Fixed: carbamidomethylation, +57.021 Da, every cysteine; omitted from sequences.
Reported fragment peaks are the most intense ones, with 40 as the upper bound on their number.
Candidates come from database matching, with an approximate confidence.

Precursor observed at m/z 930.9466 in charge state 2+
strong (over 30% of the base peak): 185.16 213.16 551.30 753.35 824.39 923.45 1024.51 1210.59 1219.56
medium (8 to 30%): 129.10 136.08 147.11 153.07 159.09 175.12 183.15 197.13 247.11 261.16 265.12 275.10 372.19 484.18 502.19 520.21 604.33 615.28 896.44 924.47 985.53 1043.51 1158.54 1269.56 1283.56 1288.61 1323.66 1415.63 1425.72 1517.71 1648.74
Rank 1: EYGSTLWTVASDYNVR
Confidence: firm
Modified residues: none
Chemical formula: C83H121N21O28
Precursor error: +5.2 ppm
Share of listed intensity explained: 47%
Neutral mass: 1859.879 Da
Fragment annotation: imm. Y = 136.08; imm. W = 159.09; y1 = 175.12; a2 = 265.12; b2-H2O = 275.10; b5-H2O = 520.21; y4 = 551.30; y6 = 753.35; y7 = 824.39; y8 = 923.45; y9 = 1024.51; y10 = 1210.59; y11 = 1323.66

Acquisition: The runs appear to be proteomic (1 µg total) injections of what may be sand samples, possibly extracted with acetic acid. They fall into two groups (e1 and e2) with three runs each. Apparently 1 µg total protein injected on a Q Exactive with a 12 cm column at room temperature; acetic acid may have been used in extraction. Digested with trypsin. The spectra were recorded with HCD fragmentation.